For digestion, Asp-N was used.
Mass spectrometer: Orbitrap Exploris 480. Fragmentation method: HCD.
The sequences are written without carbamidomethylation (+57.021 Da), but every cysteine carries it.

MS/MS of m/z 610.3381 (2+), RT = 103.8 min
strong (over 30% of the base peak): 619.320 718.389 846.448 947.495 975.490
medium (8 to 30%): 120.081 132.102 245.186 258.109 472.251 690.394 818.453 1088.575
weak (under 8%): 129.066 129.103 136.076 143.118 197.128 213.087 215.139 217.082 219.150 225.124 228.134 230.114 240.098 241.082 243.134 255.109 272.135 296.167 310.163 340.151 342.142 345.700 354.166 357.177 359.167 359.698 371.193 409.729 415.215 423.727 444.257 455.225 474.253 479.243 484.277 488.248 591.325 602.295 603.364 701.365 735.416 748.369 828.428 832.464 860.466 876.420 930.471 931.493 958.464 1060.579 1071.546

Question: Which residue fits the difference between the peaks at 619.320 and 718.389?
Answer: The separation is 99.069, consistent with valine (V) at residue mass 99.068.

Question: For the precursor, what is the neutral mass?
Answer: Take the m/z, subtract 1.00728, multiply what remains by 2, and you get 1218.662 Da.

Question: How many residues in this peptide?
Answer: The peptide is 10 residues long.

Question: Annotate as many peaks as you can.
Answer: y1 +L 132.102 | y2 +L 245.186 | b2 +DR 272.135 | b3 +S 359.167 | b4 +L 472.251 | b5 +F 619.320 | b5^2+ 310.163 | b6 +V 718.389 | b6^2+ 359.698 | b7 +Q 846.448 | b7^2+ 423.727 | b8 +E 975.490 | b8^2+ 488.248 | b9 +L 1088.575 | y4-H2O 484.277 | b2-NH3 255.109 | b3-NH3 342.142 | b4-NH3 455.225 | b5-NH3 602.295 | b6-NH3 701.365 | b7-NH3^2+ 415.215 | b8-NH3 958.464 | b8-H2O^2+ 479.243 | b9-NH3 1071.546 | a4 444.257 | a5 591.325 | a6 690.394 | a7 818.453 | a8 947.495 | a9 1060.579 | internal-EL-CO 215.139 | internal-EL-H2O 225.124 | internal-VQ 228.134 | internal-QE-CO 230.114 | internal-QE-H2O 240.098 | internal-EL 243.134 | internal-QE 258.109 | internal-VQE 357.177 | internal-QEL 371.193 | imm. F 120.081

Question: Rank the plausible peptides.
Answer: DRSLFVQELL - very strong, 99%

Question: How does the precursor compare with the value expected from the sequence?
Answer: The expected m/z is 610.3377, making the error +0.7 ppm.

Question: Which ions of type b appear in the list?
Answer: b2, b3, b4, b5, b6, b7, b8 and b9.